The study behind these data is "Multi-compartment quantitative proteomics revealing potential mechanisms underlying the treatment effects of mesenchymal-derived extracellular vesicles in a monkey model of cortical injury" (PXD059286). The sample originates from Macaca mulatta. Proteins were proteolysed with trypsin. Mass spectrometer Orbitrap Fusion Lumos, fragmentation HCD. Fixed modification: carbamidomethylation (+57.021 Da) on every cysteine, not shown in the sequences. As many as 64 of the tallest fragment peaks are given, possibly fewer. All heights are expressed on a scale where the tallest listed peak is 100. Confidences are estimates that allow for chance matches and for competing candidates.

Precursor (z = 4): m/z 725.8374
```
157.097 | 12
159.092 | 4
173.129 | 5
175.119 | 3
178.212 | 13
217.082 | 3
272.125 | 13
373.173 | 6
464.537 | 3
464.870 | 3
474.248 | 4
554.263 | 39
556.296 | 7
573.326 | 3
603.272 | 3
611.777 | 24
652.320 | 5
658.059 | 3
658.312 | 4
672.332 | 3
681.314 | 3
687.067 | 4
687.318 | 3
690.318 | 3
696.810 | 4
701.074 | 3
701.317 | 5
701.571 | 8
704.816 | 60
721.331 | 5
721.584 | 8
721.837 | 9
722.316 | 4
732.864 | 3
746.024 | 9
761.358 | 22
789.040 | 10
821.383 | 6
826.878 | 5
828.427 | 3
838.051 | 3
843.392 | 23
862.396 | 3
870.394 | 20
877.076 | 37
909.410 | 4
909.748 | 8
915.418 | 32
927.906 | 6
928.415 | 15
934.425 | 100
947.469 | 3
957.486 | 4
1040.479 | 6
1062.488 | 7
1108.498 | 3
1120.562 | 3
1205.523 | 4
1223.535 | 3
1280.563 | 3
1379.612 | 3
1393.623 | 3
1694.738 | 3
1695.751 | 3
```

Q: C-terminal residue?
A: That is arginine (R).

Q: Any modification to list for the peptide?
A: Modifications to report: none.

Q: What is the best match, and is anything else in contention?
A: VGDTYERPKDSMIWDCTCIGAGRGR (prob. 99%)

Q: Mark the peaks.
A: 157.097 [b2], 159.092 [Imm-W], 175.119 [y1], 217.082 [int(DT)], 272.125 [b3], 373.173 [b4], 474.248 [y9++], 554.263 [y10++], 556.296 [y6-NH3], 573.326 [y6], 611.777 [y11++], 658.059 [y22++++], 658.312 [y22++++ iso1], 681.314 [b12-H2O++], 690.318 [b12++], 701.074 [y24++++], 704.816 [y12++], 721.331 [precursor-H2O++++], 721.584 [precursor-NH3++++], 721.837 [precursor-NH3++++ iso1], 746.024 [y19+++], 761.358 [y13++], 789.040 [y20+++], 821.383 [b7], 826.878 [y14++], 843.392 [y21+++], 870.394 [y15++], 877.076 [y22+++], 909.410 [b24+++], 909.748 [b24+++ iso1], 915.418 [y23+++], 927.906 [y16++], 934.425 [y24+++], 1040.479 [y18++], 1205.523 [y11-NH3]